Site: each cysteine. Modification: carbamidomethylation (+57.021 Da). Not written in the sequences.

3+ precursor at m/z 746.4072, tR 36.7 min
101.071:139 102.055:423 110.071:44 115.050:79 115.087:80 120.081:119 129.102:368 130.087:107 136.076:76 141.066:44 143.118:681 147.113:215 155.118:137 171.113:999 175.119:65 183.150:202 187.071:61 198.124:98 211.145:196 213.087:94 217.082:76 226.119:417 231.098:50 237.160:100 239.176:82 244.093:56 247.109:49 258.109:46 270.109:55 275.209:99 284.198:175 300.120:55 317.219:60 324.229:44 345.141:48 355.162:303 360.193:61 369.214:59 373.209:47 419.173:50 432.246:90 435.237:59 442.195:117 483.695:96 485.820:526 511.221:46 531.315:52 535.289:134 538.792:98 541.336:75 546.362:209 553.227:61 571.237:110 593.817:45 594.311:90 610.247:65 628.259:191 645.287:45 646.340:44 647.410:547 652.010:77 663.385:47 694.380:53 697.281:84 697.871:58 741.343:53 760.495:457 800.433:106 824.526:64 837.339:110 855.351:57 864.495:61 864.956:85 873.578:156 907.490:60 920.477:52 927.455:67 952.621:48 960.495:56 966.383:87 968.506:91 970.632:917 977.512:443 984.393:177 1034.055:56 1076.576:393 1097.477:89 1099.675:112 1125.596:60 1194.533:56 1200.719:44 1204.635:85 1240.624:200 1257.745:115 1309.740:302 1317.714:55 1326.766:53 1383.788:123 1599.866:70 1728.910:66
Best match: AVLPQESEGS[Dehydrated]GTEPLITGTLKK (80%)
Measured neutral mass: 2236.200 Da
Assignments: 171.11 b2+ | 970.63 y9+ | 143.12 a2+ | 647.41 y6+ | 485.82 y9++ | 760.50 y7+ | 977.51 y19++ | 102.06 immonium E | 226.12 int(PQ) | 129.10 y1-H2O+ | 355.16 int(PQE) | 1309.74 y13-NH3+ | 147.11 y1+ | 546.36 y5+ | 183.15 int(LP-CO) | 211.15 int(LP) | 628.26 int(PQESEG) | 284.20 b3+ | 873.58 y8+ | 101.07 immonium Q | 1383.79 y14+ | 442.20 int(PQES) | 1257.75 y12+ | 1099.68 y10+ | 571.24 int(PQESE) | 130.09 y1-NH3+ | 800.43 y16++ | 275.21 y2+ | 198.12 int(PQ-CO) | 213.09 int(TE-H2O) | 968.51 y19-H2O++ | 864.96 y17++ | 652.01 y19+++ | 217.08 int(ES) | 541.34 y10-H2O++ | 1599.87 y16+ | 1728.91 y17+ | 187.07 int(EG) | 1034.06 y20++ | 1326.77 y13+ | 920.48 y18-NH3++ | 231.10 int(TE) | 952.62 y9-H2O+ | 345.14 int(QES) | 373.21 int(ITGT) | 258.11 int(QE) | 324.23 int(PLI) | 1200.72 y11+

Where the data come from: The sample was sourced from Mus musculus. Conditions of this sample: material: blood plasma. Protein digestion was performed with trypsin. Which fragmentation method? HCD.